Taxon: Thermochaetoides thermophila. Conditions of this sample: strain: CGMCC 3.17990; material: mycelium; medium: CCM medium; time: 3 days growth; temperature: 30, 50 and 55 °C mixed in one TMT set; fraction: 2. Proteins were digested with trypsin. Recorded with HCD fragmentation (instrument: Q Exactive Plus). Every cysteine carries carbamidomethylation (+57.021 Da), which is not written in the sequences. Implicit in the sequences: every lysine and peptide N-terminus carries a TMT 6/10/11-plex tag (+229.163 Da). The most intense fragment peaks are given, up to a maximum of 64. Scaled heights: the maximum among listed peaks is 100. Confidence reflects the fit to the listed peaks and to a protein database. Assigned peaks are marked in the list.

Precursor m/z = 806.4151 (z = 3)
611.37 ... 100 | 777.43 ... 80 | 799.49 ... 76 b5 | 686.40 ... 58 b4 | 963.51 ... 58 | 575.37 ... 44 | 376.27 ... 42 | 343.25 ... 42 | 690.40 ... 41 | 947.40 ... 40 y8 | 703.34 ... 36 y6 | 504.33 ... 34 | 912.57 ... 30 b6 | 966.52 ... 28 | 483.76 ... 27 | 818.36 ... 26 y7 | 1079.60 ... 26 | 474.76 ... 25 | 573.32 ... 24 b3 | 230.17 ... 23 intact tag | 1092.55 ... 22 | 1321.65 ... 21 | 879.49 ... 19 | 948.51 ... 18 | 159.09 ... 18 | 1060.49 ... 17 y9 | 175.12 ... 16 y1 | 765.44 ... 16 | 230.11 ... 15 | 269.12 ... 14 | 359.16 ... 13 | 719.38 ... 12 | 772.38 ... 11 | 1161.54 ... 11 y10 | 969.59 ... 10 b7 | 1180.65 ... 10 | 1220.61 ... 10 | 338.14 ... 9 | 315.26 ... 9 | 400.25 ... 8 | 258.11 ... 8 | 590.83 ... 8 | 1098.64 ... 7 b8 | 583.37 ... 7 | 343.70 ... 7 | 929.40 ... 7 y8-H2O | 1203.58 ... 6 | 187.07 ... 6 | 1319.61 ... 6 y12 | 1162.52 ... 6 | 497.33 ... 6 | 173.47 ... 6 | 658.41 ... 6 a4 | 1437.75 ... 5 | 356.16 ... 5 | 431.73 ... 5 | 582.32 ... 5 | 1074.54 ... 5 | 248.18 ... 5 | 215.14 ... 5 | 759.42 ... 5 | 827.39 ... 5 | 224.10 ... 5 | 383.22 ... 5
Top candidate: QTNLLIGEGTTIEN[Deamidated]GNELDR [high]
Precursor mass error: -2.1 ppm | Explained intensity: 31% | Backbone bonds with an ion: 12 of 19 | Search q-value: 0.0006 | Protein: Putative high mobility group protein (CTHT_0060550, G0SF24) | Organism: Chaetomium thermophilum | Residues whose order the peaks leave open: Q1-N3, G9-T10, G15-D19